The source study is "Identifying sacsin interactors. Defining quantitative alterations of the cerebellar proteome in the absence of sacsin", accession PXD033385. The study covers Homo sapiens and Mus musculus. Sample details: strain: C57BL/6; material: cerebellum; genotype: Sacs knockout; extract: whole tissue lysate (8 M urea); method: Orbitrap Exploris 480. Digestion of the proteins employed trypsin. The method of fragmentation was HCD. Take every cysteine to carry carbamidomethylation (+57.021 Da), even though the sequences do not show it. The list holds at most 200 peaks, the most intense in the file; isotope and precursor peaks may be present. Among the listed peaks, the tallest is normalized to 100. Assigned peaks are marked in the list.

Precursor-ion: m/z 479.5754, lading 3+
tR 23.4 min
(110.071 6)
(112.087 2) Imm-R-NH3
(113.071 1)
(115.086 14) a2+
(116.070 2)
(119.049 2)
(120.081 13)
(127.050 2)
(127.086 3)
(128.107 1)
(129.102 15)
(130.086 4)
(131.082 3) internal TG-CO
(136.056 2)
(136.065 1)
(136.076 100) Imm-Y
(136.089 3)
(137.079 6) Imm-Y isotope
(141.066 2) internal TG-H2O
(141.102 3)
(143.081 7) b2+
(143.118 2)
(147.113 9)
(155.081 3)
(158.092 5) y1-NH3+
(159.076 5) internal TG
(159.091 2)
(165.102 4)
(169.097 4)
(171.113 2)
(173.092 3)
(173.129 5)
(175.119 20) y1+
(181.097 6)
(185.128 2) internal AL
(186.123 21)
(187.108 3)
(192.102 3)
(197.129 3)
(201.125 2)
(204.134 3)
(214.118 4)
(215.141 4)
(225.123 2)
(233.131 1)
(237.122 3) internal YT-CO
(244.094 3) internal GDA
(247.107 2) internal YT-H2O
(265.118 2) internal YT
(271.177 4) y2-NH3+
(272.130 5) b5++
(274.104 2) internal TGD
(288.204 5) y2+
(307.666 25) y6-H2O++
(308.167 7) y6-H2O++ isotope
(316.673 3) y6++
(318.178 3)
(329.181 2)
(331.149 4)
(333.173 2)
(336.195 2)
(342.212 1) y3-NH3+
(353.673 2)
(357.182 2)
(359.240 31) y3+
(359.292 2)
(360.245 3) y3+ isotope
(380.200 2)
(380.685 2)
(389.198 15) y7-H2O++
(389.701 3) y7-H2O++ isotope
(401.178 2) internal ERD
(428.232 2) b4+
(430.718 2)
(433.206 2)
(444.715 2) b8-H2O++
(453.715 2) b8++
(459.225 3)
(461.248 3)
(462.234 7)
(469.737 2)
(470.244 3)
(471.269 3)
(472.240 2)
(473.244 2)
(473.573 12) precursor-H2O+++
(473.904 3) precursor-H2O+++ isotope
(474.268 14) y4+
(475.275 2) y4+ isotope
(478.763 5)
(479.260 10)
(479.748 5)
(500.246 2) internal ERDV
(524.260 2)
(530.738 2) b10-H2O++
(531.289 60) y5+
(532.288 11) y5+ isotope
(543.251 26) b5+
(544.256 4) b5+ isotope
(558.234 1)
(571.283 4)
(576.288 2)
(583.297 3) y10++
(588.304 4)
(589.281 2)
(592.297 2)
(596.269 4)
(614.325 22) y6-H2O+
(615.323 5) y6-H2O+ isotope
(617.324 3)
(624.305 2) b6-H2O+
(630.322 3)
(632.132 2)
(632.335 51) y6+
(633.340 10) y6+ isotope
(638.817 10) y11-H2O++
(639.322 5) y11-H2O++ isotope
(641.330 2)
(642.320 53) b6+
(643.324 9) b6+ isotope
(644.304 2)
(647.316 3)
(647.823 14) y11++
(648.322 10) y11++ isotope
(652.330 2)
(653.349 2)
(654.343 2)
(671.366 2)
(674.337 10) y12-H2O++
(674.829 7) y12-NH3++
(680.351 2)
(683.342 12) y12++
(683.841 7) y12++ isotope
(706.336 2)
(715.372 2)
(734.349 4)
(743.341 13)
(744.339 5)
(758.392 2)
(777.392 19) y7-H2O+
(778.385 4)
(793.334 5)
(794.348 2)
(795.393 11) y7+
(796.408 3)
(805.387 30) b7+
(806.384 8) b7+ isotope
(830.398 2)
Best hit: AAERDVYTGDALR (confident)
Formula: C60H97N19O22; Bond coverage: 12 of 12; Cleavage: one end was not made by the enzyme